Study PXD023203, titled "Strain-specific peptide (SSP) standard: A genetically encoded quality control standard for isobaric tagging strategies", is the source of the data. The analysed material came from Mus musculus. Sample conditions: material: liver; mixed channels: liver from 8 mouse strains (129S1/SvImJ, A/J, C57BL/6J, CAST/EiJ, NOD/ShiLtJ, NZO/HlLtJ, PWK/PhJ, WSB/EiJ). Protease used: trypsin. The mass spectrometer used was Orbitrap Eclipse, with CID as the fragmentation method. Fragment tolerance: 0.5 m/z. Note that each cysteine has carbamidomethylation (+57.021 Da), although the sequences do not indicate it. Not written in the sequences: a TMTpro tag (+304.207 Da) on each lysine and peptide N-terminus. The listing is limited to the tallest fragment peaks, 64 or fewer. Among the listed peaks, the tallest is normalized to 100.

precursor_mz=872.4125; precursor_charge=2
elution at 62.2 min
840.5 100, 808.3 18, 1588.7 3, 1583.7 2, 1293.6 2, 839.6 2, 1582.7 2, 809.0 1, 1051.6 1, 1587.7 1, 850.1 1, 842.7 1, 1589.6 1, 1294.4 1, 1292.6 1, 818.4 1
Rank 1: M(ox)MFM(ox)SSATAFQR - 0.50; or M(ox)M(ox)FMSSATAFQR - 0.30; or MM(ox)FM(ox)SSATAFQR - 0.05
The doubt is over which residue is modified.
Protein match: Microsomal glutathione S-transferase 1 (Mgst1, Q91VS7)
Location: 27-38
Organism: Mus musculus
Neutral mass: 1742.810 Da
Explained peaks (best match): nothing assigned